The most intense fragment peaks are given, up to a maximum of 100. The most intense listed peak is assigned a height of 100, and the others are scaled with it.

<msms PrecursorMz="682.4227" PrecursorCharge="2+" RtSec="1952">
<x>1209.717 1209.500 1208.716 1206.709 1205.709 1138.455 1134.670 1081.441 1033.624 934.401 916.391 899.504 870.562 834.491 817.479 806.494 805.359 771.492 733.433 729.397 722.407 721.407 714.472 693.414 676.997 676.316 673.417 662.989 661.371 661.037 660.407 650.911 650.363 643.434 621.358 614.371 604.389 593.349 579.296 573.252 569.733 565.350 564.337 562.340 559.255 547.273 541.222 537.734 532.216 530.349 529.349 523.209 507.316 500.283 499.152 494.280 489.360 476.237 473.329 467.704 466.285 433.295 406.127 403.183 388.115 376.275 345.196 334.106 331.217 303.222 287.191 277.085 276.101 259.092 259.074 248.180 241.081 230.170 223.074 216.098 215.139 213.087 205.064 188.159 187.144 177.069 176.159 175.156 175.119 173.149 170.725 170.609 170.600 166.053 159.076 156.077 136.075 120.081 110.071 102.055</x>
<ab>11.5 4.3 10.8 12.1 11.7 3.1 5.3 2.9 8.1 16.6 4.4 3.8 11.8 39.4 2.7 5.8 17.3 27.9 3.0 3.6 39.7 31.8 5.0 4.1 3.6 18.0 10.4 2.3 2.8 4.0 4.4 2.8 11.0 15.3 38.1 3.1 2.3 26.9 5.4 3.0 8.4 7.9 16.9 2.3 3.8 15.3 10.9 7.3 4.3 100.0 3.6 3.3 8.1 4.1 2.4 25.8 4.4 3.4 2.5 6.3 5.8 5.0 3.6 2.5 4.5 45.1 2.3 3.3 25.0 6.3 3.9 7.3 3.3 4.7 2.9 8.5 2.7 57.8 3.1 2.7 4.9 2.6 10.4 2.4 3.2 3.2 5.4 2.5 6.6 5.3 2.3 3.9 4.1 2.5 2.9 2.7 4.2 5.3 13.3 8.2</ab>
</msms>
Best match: [TMT6plex]-TYVGALPGK[TMT6plex] [0.99]
PTMs: a TMT 6/10/11-plex tag on the N-terminus and a TMT 6/10/11-plex tag on K9
Precursor error: +2.3 ppm
Share of listed intensity explained: 48%
Cleavages seen: 8 of 8
From protein: Lon protease (lon, A0ABX6NC79)
Location: 409-417
Observed mass: 1362.831 Da
Labelled peaks: 376.275 is y1 | 433.295 is y2 | 530.349 is y3 | 643.434 is y4 | 714.472 is y5 | 771.492 is y6 | 870.562 is y7 | 1033.624 is y8 | 331.217 is b1 | 494.280 is b2 | 593.349 is b3 | 721.407 is b5 | 834.491 is b6 | 303.222 is a1 | 466.285 is a2 | 565.350 is a3 | 693.414 is a5 | 806.494 is a6 | 673.417 is prec-H2O^2+ | 136.075 is imm(Y) | 230.170 is cleaved tag

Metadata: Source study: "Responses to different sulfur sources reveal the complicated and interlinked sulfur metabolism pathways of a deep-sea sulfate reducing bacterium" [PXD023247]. Sample organism: Oceanidesulfovibrio marinus. Recorded for this sample: run type: fraction series; strain: CS1; material: cells. Proteins were digested with trypsin. Note that the data were acquired on Q Exactive Plus with HCD fragmentation.